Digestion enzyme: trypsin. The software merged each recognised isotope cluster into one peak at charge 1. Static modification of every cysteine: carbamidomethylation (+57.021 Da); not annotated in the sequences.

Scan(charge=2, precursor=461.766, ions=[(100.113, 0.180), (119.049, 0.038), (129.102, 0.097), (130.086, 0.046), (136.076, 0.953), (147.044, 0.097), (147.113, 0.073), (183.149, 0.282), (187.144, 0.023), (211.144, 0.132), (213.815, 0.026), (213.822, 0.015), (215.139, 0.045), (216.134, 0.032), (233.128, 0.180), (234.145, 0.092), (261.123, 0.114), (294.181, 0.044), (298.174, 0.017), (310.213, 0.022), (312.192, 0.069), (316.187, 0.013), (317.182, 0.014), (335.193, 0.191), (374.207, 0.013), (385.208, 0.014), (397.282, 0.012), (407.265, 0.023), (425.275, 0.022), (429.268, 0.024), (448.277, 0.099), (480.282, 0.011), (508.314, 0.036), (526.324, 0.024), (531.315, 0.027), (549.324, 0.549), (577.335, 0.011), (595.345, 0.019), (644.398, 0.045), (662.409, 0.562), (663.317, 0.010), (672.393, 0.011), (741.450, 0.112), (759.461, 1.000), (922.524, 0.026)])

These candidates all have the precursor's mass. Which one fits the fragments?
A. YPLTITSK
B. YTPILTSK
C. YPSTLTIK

Which one? A, YPLTITSK. Matched b and y ions: 9 for A, 5 for B and 4 for C.

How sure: almost certain, 99%
Marked peaks:
759.461 y7
136.076 Y immonium
662.409 y6
549.324 y5
183.149 internal PL-CO
335.193 y3
233.128 a2
211.144 internal PL
261.123 b2
741.450 y7-H2O
448.277 y4
129.102 y1-H2O
234.145 y2
147.113 y1
312.192 internal PLT
130.086 y1-NH3
644.398 y6-H2O
215.139 internal LT
294.181 internal PLT-H2O
216.134 y2-H2O
531.315 y5-H2O
922.524 p
526.324 internal PLTIT
429.268 internal LTIT
187.144 internal LT-CO
425.275 internal PLTI
298.174 internal TIT-H2O
317.182 y3-H2O
316.187 internal TIT
374.207 b3